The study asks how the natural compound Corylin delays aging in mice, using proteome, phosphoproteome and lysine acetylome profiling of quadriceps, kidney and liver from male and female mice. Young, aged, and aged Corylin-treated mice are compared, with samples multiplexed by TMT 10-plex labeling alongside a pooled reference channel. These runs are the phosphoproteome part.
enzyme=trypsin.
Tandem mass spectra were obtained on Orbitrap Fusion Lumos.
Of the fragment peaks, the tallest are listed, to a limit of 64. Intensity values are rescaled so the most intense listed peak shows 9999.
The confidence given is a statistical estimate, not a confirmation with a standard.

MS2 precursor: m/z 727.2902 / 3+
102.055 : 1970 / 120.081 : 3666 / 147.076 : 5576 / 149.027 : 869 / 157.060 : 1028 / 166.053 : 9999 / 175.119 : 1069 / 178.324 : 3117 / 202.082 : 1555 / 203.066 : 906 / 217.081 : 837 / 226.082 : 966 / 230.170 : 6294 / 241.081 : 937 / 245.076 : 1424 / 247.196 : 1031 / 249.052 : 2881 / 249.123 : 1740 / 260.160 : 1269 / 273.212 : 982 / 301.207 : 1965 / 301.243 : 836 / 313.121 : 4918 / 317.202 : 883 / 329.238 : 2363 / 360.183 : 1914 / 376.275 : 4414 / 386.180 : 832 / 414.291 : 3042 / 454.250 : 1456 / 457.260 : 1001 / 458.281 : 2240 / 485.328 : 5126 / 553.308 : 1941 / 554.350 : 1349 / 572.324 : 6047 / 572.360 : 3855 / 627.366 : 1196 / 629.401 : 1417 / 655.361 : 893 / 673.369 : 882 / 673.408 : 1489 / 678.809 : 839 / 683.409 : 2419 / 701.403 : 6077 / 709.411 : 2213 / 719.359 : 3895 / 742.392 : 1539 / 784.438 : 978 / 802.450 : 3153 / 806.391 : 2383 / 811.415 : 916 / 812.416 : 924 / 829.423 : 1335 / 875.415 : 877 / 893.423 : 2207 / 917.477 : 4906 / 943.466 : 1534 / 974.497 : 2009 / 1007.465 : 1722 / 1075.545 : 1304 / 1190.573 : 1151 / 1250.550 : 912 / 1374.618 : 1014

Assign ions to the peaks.
166.053,y1 +M(ox)
313.121,y2 +F
329.238,b1 +(tmt)-V
458.281,b2 +E
572.324,b3 +N
719.359,b4 +M(ox)
806.391,b5 +S
893.423,b6 +S
1007.465,b7 +N
1250.550,b9 +QD
249.123,y2-CH4SO
655.361,b4-CH4SO
742.392,b5-CH4SO
829.423,b6-CH4SO
875.415,b6-H2O
943.466,b7-CH4SO
301.243,a1
102.055,immonium E
120.081,immonium F
230.170,tag ion

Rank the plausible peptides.
(tmt)-VENM(ox)SSNQDGNDSDEFM(ox), probability 99%